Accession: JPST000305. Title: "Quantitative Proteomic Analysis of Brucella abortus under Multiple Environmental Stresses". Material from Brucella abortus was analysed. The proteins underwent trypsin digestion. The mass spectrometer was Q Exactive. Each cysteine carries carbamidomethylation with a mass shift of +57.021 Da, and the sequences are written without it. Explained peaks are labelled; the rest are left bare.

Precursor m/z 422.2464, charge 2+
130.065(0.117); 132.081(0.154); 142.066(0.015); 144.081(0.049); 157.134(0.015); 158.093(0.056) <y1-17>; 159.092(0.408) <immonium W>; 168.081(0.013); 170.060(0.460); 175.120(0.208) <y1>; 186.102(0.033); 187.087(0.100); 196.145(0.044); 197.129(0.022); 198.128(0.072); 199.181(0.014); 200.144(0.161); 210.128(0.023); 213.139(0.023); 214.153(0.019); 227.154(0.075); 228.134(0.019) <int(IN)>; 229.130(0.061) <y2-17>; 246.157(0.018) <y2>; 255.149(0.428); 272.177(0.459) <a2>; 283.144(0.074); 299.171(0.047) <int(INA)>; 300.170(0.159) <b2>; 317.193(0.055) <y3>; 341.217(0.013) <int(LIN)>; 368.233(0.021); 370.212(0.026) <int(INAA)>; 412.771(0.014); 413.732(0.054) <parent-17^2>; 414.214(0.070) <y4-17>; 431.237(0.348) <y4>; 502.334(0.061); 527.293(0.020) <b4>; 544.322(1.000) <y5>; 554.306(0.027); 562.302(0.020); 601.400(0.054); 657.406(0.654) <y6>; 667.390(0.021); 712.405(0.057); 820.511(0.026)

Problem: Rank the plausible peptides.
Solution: WLINAAR 99%

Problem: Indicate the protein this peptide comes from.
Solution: Small ribosomal subunit protein uS7 (rpsG, Q57CQ4), residues 103 to 109.

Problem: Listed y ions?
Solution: y1, y2, y3, y4, y5 and y6.

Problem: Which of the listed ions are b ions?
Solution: b2 and b4.

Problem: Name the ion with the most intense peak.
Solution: What appears at m/z 544.322 is y5, namely the last 5 residues (INAAR), charge 1+.